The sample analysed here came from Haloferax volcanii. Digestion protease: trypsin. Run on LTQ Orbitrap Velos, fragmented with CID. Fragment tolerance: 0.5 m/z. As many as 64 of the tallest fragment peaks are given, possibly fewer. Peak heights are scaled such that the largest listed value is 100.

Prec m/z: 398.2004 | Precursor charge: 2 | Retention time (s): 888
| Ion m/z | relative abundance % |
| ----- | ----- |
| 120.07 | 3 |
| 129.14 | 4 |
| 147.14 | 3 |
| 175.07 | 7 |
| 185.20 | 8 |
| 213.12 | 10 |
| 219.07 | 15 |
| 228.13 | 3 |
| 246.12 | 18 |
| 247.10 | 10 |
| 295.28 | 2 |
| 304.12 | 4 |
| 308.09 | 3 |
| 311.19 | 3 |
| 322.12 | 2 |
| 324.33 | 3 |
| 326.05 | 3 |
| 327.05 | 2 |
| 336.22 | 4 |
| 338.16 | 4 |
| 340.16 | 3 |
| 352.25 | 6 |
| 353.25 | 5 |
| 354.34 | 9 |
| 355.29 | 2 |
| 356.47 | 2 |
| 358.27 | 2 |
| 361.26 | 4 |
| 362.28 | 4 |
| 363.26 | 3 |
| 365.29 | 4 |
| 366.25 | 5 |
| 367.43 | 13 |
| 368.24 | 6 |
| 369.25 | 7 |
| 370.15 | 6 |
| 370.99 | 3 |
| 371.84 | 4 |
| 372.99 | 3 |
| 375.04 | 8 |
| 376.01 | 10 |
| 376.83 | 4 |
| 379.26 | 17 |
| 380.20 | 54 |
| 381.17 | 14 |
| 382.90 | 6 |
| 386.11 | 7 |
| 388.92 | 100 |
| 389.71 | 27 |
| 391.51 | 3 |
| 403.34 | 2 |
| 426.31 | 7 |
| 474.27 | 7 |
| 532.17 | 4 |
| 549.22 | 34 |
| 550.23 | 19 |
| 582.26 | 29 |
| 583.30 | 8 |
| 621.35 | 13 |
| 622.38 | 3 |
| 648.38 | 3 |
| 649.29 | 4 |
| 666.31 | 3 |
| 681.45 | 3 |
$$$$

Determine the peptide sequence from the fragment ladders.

The precursor at m/z 398.2004, charge 2+, has a neutral mass of 794.386 Da.

y-ion series, C-terminus onward, starting at 19.018 (water plus a proton):
y2 246.12: +227.10 = a gap, perhaps A + R, or K/Q + V, or L/I + N
y3 361.26: +115.14 = D
y4 474.27: +113.01 = L/I
y5 621.35: +147.08 = possibly F, or M(+15.99)
The gap from the last y ion to the whole peptide (MH+) is 174.04, which corresponds to a gap, perhaps A + C, or S + S

b series, read from the N-terminus, starting from a proton (1.007):
b2 175.07: +174.06 = a gap, perhaps A + C, or S + S
b3 322.12: +147.05 = possibly F, or M(+15.99)
b5 550.23: +228.11 = a gap, perhaps D + L/I, or E + V, or M + P, or N + N
b6 649.29: +99.06 = V
Mass difference, last b ion to MH+ minus H2O: 128.09 = K/Q

These singly charged ions give only part of the sequence: [174.06][147.05]LDV(K/Q). Any L could be I.

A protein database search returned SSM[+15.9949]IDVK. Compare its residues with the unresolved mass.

Gap 174.06 -> SS (174.064)
Gap 147.05 -> M[+15.9949] (147.035)
Calculated mass 794.384 Da; observed 794.386 Da.

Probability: 0.99
Peak identities: 246.12 = y2 | 361.26 = y3 | 474.27 = y4 | 621.35 = y5 | 175.07 = b2 | 322.12 = b3 | 550.23 = b5 | 649.29 = b6 | 129.14 = y1-H2O | 228.13 = y2-H2O | 304.12 = b3-H2O | 532.17 = b5-H2O | 388.92 = parent-H2O(2+) | 622.38 = y5+i